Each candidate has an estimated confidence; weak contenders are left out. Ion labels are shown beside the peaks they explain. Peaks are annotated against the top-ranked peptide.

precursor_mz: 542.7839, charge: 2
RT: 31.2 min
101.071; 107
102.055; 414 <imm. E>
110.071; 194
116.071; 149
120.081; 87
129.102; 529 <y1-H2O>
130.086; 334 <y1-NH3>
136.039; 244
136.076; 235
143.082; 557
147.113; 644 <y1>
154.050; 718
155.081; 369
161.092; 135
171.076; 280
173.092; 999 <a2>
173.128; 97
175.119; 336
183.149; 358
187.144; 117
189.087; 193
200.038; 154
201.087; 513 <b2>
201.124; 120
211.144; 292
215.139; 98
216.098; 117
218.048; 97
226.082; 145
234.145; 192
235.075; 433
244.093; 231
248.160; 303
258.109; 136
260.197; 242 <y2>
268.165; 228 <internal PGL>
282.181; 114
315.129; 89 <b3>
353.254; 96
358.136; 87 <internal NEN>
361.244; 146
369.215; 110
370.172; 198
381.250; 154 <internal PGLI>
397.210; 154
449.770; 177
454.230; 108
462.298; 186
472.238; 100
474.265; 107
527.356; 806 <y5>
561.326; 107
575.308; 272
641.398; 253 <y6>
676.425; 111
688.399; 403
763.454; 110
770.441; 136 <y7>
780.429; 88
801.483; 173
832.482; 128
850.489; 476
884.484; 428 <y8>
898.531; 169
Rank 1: AENENPGLIK
Certainty: near certain
Not ruled out: n/a
Modifications: none
Formula: C46H77N13O17
Explained intensity: 37%
Bond coverage: 6 of 9
Measured neutral mass: 1083.553 Da
Order not shown by the fragments: A1-E2, P6-L8

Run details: The sample comes from Drosophila melanogaster. Proteins were subjected to digestion with trypsin. Instrument = Q Exactive; fragmentation = HCD.